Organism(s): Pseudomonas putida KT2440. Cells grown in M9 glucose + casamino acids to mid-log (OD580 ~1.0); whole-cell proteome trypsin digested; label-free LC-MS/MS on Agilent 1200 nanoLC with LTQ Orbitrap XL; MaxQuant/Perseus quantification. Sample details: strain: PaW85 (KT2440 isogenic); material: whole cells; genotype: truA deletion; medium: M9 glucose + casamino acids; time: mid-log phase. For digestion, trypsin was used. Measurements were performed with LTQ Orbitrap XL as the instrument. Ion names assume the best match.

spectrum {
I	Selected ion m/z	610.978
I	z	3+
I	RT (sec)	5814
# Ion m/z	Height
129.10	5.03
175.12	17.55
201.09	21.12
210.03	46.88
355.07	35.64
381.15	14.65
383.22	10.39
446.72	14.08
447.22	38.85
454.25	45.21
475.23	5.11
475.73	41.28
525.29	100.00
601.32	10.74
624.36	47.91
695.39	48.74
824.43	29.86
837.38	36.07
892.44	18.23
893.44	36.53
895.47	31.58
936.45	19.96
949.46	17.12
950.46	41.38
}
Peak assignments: 175.12 [y1]; 383.22 [y3]; 454.25 [y4]; 525.29 [y5]; 624.36 [y6]; 695.39 [y7]; 824.43 [y8]; 895.47 [y9]; 381.15 [b3]; 837.38 [b9]; 936.45 [b10]; 201.09 [int. AE]
Suggested sequence: ENHIAASGGVAEAVAAAHR [0.99]
Bond coverage: 10 of 18; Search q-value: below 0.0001